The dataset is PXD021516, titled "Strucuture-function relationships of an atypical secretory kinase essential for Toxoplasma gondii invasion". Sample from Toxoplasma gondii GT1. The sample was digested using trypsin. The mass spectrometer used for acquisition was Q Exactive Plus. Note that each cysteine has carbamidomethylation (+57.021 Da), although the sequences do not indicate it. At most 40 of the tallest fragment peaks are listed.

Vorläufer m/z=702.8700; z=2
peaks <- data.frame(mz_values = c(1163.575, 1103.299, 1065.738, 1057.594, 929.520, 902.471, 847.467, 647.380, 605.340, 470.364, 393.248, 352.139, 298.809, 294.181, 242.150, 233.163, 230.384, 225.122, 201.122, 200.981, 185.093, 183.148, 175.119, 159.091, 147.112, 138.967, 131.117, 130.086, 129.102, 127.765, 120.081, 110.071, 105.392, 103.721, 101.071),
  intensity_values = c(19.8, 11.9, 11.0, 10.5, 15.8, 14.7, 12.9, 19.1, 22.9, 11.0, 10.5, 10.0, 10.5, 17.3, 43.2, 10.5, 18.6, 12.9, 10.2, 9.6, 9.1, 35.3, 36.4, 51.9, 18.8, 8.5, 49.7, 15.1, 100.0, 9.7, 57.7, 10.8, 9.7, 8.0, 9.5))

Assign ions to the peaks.
101.07 = Imm-Q, 120.08 = Imm-F, 129.10 = y1-H2O, 130.09 = y1-NH3, 147.11 = y1, 225.12 = b2-NH3, 242.15 = b2, 294.18 = y2, 393.25 = y3, 902.47 = y7, 1163.58 = y9

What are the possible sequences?
LQNFFNTFVFK, confident, 99%

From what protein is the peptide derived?
Myosin F (TGGT1_278870, S7UZI5), residues 543 to 553.

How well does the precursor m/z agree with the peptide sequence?
Calculated m/z 702.8692 implies an error of +1.2 ppm.

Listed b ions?
b2.